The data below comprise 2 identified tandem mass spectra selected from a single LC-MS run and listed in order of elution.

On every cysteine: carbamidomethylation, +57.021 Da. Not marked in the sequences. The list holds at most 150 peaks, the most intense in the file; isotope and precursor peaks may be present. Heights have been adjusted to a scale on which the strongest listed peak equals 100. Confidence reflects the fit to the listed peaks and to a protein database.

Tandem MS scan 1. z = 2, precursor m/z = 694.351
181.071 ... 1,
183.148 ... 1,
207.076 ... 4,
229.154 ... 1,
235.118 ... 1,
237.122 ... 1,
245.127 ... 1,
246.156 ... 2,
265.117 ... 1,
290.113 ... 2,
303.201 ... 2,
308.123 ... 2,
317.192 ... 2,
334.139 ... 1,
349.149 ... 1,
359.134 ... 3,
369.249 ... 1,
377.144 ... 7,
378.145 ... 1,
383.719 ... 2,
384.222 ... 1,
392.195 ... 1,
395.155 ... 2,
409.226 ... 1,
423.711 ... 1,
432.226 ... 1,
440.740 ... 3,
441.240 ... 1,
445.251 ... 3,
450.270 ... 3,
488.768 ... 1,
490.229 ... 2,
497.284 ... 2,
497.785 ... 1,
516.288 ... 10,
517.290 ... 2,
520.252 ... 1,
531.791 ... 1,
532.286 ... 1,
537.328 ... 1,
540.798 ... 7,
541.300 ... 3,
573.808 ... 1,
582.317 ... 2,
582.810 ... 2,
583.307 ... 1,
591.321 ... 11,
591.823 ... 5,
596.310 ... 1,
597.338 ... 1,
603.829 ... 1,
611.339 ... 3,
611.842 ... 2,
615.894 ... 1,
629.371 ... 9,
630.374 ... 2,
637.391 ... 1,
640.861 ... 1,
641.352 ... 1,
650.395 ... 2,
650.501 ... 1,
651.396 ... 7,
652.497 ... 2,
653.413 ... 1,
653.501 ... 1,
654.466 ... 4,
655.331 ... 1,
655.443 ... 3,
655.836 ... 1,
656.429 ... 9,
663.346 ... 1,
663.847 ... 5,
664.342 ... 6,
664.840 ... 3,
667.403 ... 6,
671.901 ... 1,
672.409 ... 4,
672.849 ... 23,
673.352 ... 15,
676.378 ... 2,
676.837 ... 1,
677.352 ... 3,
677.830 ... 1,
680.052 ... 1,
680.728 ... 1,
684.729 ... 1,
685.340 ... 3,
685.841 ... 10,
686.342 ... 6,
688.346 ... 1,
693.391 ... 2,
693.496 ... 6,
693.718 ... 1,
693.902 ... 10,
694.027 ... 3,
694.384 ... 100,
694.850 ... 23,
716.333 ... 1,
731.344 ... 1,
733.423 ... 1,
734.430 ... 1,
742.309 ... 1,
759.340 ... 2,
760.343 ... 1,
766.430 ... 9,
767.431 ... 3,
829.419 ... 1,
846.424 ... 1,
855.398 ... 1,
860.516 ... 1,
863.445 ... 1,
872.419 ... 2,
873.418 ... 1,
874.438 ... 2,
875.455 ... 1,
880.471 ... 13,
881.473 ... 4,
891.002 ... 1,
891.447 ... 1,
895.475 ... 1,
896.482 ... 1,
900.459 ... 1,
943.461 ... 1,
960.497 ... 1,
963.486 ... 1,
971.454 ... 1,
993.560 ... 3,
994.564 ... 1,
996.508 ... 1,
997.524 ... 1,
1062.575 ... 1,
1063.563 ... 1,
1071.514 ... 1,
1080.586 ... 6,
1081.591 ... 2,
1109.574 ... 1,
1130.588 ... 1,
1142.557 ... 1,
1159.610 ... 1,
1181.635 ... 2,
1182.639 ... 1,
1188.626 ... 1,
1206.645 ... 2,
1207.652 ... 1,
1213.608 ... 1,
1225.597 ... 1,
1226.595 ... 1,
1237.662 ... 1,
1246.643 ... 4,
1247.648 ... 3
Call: (+43.01)-YTSLNHLAQAAR (confidence 90%)
Elemental formula: C59H94N20O19
Fragment matches: [(246.156, "y2"), (317.192, "y3"), (445.251, "y4"), (516.288, "y5"), (629.371, "y6"), (766.430, "y7"), (383.719, "y7++"), (880.471, "y8"), (440.740, "y8++"), (993.560, "y9"), (497.284, "y9++"), (1080.586, "y10"), (540.798, "y10++"), (1181.635, "y11"), (591.321, "y11++"), (207.076, "b1"), (308.123, "b2"), (395.155, "b3"), (759.340, "b6"), (872.419, "b7"), (943.461, "b8"), (1071.514, "b9"), (1142.557, "b10"), (863.445, "y8-NH3"), (432.226, "y8-NH3++"), (488.768, "y9-NH3++"), (1062.575, "y10-H2O"), (1063.563, "y10-NH3"), (531.791, "y10-H2O++"), (532.286, "y10-NH3++"), (582.317, "y11-H2O++"), (582.810, "y11-NH3++"), (290.113, "b2-H2O"), (377.144, "b3-H2O"), (490.229, "b4-H2O"), (742.309, "b6-NH3"), (855.398, "b7-NH3"), (731.344, "a6"), (685.841, "precursor-NH3++"), (384.222, "int LAQA"), (378.145, "b3-H2O isotope"), (441.240, "y8++ isotope"), (497.785, "y9++ isotope"), (517.290, "y5 isotope"), (541.300, "y10++ isotope"), (583.307, "y11-NH3++ isotope"), (591.823, "y11++ isotope"), (630.374, "y6 isotope"), (686.342, "precursor-NH3++ isotope"), (760.343, "b6 isotope"), (767.431, "y7 isotope"), (873.418, "b7 isotope"), (881.473, "y8 isotope"), (994.564, "y9 isotope"), (1081.591, "y10 isotope"), (1182.639, "y11 isotope")]

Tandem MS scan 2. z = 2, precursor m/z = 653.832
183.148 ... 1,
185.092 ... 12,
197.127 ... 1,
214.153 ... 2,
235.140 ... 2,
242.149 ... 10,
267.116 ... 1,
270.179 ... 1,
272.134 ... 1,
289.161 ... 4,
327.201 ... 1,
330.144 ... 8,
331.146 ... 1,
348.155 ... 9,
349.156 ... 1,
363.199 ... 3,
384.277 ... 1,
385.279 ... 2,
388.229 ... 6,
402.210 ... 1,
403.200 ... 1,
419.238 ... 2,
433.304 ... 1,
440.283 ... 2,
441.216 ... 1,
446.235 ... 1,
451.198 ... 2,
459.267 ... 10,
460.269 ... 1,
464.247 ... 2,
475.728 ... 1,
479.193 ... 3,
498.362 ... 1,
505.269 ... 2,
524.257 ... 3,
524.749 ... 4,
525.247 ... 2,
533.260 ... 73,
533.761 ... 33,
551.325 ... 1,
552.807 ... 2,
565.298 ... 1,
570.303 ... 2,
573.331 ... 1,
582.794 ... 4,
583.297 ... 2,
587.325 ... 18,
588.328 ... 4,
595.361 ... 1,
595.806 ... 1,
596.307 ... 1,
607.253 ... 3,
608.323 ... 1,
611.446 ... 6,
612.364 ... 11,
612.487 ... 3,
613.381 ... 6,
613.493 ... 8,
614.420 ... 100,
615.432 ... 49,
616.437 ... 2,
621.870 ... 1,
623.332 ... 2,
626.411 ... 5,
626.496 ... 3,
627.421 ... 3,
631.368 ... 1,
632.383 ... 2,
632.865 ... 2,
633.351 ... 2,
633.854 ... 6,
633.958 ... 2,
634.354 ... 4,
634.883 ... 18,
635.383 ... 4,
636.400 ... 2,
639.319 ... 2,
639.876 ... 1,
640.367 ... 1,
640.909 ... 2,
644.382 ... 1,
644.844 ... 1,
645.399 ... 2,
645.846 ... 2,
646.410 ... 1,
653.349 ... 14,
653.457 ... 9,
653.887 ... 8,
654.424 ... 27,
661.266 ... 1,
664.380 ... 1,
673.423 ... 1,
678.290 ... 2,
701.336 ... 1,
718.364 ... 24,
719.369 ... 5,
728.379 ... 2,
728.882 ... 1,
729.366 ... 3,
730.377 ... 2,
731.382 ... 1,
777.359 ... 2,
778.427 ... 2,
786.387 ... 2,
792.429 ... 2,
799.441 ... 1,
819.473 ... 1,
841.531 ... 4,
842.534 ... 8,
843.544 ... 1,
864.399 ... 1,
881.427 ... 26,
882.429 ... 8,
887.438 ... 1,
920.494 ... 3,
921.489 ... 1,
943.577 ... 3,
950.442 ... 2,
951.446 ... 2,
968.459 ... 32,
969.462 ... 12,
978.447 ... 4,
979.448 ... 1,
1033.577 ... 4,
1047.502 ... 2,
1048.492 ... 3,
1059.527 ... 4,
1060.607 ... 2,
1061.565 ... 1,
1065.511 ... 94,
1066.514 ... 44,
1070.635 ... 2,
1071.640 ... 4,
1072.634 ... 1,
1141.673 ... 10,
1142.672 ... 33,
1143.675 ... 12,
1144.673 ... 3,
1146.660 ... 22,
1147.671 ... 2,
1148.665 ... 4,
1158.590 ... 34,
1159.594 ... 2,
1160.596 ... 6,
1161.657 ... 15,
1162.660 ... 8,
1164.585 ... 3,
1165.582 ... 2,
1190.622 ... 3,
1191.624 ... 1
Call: (+43.01)-VVPSYMQAVNR (confidence 99%)
Elemental formula: C56H91N17O17S
Fragment matches: [(289.161, "y2"), (388.229, "y3"), (459.267, "y4"), (587.325, "y5"), (718.364, "y6"), (881.427, "y7"), (441.216, "y7++"), (968.459, "y8"), (1065.511, "y9"), (533.260, "y9++"), (1164.585, "y10"), (582.794, "y10++"), (242.149, "b2"), (272.134, "y2-NH3"), (570.303, "y5-NH3"), (701.336, "y6-NH3"), (864.399, "y7-NH3"), (950.442, "y8-H2O"), (475.728, "y8-H2O++"), (1047.502, "y9-H2O"), (1048.492, "y9-NH3"), (524.257, "y9-H2O++"), (524.749, "y9-NH3++"), (214.153, "a2"), (185.092, "int PS"), (197.127, "int VP"), (330.144, "int PSY-H2O"), (348.155, "int PSY"), (479.193, "int PSYM"), (607.253, "int PSYMQ"), (678.290, "int PSYMQA"), (331.146, "int PSY-H2O isotope"), (349.156, "int PSY isotope"), (460.269, "y4 isotope"), (525.247, "y9-NH3++ isotope"), (533.761, "y9++ isotope"), (583.297, "y10++ isotope"), (588.328, "y5 isotope"), (719.369, "y6 isotope"), (882.429, "y7 isotope"), (951.446, "y8-H2O isotope"), (969.462, "y8 isotope"), (1066.514, "y9 isotope"), (1165.582, "y10 isotope")]

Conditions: Sampled organism(s): Homo sapiens. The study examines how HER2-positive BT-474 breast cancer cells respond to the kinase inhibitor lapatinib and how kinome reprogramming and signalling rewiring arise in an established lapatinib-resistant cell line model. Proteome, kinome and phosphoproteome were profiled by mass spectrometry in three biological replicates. The sample: strain: BT-474; material: cultured breast cancer cells; extract: full proteome, hydrophilic strong anion exchange fractionation; fraction: 2. Proteins were subjected to digestion with trypsin. Fragmentation by HCD.